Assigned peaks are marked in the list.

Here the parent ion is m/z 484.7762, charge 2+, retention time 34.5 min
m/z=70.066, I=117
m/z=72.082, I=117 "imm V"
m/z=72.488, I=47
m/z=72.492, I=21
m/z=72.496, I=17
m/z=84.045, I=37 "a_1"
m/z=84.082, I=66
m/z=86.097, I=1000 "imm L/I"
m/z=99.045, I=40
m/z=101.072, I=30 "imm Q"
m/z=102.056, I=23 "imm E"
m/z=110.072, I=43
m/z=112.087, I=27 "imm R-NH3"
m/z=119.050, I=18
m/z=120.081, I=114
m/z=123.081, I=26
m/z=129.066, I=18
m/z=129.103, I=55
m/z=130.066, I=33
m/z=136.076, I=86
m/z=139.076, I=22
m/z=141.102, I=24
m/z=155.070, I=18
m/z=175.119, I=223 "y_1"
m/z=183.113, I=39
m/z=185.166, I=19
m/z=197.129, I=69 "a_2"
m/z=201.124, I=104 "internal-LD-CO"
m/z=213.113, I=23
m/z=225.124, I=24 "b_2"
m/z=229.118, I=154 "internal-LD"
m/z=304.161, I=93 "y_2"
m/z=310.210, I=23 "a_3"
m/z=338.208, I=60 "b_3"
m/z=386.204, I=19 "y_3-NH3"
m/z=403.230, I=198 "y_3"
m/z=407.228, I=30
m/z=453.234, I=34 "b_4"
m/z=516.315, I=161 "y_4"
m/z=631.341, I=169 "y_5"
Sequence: [Gln->pyro-Glu]-QLLDIVER (confident, 99%)
Mods: cyclisation to pyroglutamate on the N-terminus; Calculated monoisotopic mass: 967.5338 Da; Bonds covered: 6 of 7; Residues the ladder does not order: Q1-L2

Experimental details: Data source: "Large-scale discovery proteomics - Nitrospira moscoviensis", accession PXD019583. Sample organism: Nitrospira moscoviensis. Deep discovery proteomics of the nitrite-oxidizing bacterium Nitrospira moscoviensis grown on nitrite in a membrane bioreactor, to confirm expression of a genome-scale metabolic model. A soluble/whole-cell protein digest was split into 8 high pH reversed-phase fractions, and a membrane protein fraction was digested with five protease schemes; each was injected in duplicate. The sample: strain: M-1; genome: NZ_CP011801.1; material: cells; medium: NOB mineral salts medium with nitrite; setting: membrane bioreactor, steady state; extract: membrane protein fraction (DDM solubilised). Proteins were cut into peptides with trypsin. Acquisition was done on Q Exactive.